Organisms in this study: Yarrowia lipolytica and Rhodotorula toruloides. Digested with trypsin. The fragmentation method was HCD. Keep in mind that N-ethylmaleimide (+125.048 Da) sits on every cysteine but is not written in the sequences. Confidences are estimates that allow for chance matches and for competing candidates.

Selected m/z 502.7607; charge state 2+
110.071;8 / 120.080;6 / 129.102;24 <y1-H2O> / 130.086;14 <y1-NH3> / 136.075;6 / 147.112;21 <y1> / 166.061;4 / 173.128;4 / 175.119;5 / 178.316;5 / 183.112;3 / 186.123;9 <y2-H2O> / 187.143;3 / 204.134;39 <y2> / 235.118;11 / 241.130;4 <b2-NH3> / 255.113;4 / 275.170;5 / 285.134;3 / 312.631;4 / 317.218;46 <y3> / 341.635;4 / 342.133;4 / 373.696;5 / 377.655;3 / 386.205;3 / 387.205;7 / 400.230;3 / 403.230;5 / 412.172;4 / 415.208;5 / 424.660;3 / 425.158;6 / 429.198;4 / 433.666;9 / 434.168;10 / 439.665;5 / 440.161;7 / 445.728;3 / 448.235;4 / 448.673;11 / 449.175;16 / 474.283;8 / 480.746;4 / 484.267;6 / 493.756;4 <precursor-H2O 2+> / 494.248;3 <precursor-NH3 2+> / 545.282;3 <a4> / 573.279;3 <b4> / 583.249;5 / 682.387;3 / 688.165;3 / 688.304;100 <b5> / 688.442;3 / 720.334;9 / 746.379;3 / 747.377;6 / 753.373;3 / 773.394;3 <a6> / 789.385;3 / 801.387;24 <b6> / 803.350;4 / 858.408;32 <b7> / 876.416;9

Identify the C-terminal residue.
K (lysine).

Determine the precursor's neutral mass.
1003.507 Da; that is (m/z − 1.00728) times 2.

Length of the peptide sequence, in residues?
The peptide has 8 residues.

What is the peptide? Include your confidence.
TREWDLGK
Confidence: 99%

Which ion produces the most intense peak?
You are looking at b5 at m/z 688.304, which corresponds to the first 5 residues (TREWD), charge 1+.

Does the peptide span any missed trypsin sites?
Missed cleavage count: 1; located after R2.